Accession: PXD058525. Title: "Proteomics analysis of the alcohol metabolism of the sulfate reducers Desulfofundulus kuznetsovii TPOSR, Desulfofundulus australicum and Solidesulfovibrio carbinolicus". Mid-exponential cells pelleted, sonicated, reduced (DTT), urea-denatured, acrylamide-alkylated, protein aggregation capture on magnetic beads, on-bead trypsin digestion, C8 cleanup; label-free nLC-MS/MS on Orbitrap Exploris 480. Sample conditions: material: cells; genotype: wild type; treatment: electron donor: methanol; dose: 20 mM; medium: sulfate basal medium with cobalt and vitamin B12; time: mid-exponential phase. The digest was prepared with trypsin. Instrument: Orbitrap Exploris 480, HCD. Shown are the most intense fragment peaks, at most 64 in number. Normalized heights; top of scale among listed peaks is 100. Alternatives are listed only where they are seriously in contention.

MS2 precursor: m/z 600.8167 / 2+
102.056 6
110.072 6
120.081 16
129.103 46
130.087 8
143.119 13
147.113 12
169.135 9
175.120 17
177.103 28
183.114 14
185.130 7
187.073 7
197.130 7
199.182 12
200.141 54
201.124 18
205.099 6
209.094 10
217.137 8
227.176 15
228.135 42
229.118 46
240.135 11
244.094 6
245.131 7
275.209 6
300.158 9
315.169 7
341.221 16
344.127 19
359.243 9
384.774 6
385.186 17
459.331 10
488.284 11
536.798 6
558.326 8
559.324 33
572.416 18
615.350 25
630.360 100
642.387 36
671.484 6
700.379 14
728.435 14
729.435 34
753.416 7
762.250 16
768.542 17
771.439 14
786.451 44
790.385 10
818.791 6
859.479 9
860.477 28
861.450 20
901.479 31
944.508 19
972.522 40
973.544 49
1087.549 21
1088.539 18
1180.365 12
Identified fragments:
- y1, 175.120
- y3, 359.243
- y4, 488.284
- y5, 559.324
- y6, 630.360
- y7, 729.435
- y8, 786.451
- y9, 901.479
- y10, 972.522
- y11, 1087.549
- b2, 229.118
- b3, 300.158
- a2, 201.124
- int. GVA, 228.135
- int. ADG, 244.094
- imm(E), 102.056
Peptide: LDADGVAAELAR
Match probability: 0.99
Other contenders: none found
Mods: none | Chemical formula: C50H85N15O19 | Calculated mass: 1199.6146 Da | From protein: DNA repair protein RecN (C3Y92_00310, A0A4P6HG89) | Observed mass: 1199.619 Da | Order not fixed by the main ion series: L10-A11